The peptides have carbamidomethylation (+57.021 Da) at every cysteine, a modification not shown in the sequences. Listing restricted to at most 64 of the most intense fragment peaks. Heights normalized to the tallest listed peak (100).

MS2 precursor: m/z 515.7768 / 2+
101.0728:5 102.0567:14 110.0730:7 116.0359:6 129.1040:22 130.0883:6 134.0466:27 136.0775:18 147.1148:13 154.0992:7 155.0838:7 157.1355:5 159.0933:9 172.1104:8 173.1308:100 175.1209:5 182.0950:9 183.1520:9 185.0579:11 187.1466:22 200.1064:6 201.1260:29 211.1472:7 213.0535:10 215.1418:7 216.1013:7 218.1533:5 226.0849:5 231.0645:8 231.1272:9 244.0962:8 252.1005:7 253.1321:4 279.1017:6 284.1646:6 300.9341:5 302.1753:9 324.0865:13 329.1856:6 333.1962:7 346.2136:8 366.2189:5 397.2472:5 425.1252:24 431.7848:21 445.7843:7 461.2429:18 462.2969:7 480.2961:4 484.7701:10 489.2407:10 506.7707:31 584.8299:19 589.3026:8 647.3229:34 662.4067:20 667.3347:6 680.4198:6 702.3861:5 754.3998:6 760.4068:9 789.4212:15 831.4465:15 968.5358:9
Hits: {"QAALWDQAK": 0.99}
Mods: none
Mass error: +14.3 ppm
Explained intensity: 33%
Protein: Phosphate ABC transporter ATP-binding protein PstB (pstB, A0AAW9K3H2)
Position in protein: 134-142
Taxon: Carnobacterium maltaromaticum
Stretches of unproven order: Q1-A2
Peak labels: 147.1148 [y1 +K]; 218.1533 [y2 +A]; 346.2136 [y3 +Q]; 461.2429 [y4 +D]; 231.1272 [y4^2]; 647.3229 [y5 +W]; 760.4068 [y6 +L]; 831.4465 [y7 +A]; 200.1064 [b2 +QA]; 129.1040 [y1-18]; 130.0883 [y1-17]; 201.1260 [y2-17]; 329.1856 [y3-17]; 182.0950 [b2-18]; 253.1321 [b3-18]; 366.2189 [b4-18]; 667.3347 [b6-18]; 101.0728 [a1]; 172.1104 [a2]; 506.7707 [prec-18^2]; 159.0933 [imm. W]

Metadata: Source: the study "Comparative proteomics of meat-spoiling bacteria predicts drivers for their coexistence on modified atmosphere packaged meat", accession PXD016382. Recorded for this sample: material: bacterial cells; medium: meat simulation medium; time: exponential growth phase. The proteins had been digested by trypsin. MS/MS on Q Exactive HF-X, fragmentation by HCD.